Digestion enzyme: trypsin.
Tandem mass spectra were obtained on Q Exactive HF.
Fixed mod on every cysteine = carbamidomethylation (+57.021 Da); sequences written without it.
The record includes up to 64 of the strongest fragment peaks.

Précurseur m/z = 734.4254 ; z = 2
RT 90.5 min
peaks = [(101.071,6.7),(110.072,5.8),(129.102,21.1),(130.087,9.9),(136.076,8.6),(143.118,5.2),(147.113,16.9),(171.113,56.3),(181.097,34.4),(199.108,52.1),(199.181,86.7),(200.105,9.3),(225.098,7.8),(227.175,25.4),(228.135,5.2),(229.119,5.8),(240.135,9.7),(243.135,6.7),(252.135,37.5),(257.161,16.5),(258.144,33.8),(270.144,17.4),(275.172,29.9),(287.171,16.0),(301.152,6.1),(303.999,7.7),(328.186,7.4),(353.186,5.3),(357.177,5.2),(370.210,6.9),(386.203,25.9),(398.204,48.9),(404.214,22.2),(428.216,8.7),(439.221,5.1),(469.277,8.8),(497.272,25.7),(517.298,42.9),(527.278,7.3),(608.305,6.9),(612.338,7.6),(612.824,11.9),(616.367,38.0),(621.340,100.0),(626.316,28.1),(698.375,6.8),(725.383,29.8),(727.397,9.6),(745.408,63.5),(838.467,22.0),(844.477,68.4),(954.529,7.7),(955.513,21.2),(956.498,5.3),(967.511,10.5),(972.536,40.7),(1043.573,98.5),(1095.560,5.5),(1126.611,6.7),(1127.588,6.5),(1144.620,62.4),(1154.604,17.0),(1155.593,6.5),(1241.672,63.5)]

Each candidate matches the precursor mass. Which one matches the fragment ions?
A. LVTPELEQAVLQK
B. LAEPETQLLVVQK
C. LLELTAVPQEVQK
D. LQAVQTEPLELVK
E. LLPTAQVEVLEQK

E
Tally of matched b and y ions: 2 for A, 2 for B, 5 for C, 1 for D and 13 for E.

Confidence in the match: 99%
Peak labels: 101.071 (imm. Q), 129.102 (y1-H2O), 130.087 (y1-NH3), 147.113 (y1), 171.113 (internal-PT-CO), 181.097 (internal-PT-H2O), 199.108 (internal-PT), 199.181 (a2), 200.105 (internal-AQ), 227.175 (b2), 228.135 (internal-QV), 229.119 (internal-VE), 243.135 (internal-LE), 252.135 (internal-PTA-H2O), 257.161 (y2-H2O), 258.144 (y2-NH3), 270.144 (internal-PTA), 275.172 (y2), 301.152 (internal-TAQ), 328.186 (internal-VEV), 357.177 (internal-QVE), 386.203 (y3-H2O), 398.204 (internal-PTAQ), 404.214 (y3), 428.216 (internal-AQVE), 497.272 (internal-PTAQV), 517.298 (y4), 612.338 (y11-H2O^2+), 612.824 (y11-NH3^2+), 616.367 (y5), 621.340 (y11^2+), 626.316 (internal-PTAQVE), 727.397 (y6-H2O), 745.408 (y6), 844.477 (y7), 954.529 (y8-H2O), 955.513 (y8-NH3), 972.536 (y8), 1043.573 (y9), 1126.611 (y10-H2O), 1127.588 (y10-NH3), 1144.620 (y10), 1241.672 (y11)